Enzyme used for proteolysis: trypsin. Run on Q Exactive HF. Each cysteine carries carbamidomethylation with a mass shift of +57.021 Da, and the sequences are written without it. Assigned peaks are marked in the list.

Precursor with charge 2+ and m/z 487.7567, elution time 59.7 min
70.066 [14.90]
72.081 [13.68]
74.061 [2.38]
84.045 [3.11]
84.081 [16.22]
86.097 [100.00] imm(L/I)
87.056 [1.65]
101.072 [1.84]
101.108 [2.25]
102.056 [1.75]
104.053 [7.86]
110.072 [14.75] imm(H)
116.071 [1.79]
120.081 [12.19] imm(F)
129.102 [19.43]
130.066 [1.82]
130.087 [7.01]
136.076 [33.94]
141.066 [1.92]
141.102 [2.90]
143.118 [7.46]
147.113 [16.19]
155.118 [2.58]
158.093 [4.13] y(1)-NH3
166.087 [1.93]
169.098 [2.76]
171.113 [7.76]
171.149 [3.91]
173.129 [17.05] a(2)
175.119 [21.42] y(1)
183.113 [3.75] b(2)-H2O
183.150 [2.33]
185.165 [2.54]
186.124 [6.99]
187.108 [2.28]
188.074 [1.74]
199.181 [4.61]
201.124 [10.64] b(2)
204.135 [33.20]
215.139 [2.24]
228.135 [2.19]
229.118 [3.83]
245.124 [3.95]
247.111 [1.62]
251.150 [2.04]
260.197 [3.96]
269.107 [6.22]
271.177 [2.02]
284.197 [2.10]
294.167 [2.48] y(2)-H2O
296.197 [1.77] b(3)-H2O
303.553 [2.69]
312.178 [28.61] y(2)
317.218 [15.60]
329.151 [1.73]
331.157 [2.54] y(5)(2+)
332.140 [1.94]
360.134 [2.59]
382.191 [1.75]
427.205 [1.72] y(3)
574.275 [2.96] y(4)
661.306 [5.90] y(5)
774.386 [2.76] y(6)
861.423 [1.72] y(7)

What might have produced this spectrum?
LSLSFDHR
Match confidence: 0.99
Close rivals: none close

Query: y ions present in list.
y1, y2, y3, y4, y5, y6 and y7.

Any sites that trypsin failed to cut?
None.

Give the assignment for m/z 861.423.
The peak at m/z 861.423 comes from y(7), that is, the last 7 residues (SLSFDHR), charge 1+.